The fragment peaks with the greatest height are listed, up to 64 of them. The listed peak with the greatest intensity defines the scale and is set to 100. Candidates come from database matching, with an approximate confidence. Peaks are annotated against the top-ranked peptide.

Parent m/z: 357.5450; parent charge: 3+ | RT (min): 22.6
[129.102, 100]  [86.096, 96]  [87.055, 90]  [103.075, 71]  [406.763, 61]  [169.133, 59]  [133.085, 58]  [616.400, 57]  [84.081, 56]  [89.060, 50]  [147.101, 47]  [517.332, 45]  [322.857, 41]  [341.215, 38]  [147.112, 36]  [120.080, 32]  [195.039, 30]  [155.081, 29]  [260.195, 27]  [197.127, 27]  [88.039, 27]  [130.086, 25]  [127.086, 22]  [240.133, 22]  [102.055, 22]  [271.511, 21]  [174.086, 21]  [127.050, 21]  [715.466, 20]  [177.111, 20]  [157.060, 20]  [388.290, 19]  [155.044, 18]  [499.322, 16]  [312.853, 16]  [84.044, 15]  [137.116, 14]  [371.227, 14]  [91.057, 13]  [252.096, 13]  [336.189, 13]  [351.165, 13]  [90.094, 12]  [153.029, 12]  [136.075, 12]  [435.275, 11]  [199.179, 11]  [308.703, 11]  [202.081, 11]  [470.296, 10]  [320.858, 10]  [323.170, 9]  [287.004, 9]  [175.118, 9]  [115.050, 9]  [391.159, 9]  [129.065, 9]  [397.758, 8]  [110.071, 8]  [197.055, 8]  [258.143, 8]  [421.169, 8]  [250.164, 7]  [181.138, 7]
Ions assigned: imm E-H2O = 84.044, imm K-NH3 = 84.081, imm L/I = 86.096, a1 = 87.055, imm E = 102.055, y1-H2O = 129.102, y1-NH3 = 130.086, y1 = 147.112, a2 = 174.086, b2 = 202.081, y4-H2O 2+ = 250.164, y2 = 260.195, y7 3+ = 271.511, y5 2+ = 308.703, internal-EKL = 371.227, y3 = 388.290, y7-H2O 2+ = 397.758, y7 2+ = 406.763, y8 2+ = 435.275, internal-VEKL = 470.296, y4-H2O = 499.322, y4 = 517.332, y5 = 616.400, y6 = 715.466
Suggested sequence: NSGPVVEKLK (prob. 0.99)
Modified residues: none; Calculated monoisotopic mass: 1069.6132 Da; Protein's organism: Homo sapiens; Precursor neutral mass: 1069.613 Da; Order not fixed by the main ion series: N1-S2

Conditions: Sample from Homo sapiens. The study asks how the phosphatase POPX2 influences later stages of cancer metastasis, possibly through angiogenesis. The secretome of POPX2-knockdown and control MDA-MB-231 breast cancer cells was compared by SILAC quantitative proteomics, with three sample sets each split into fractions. Digest: trypsin. MS/MS fragmentation: HCD.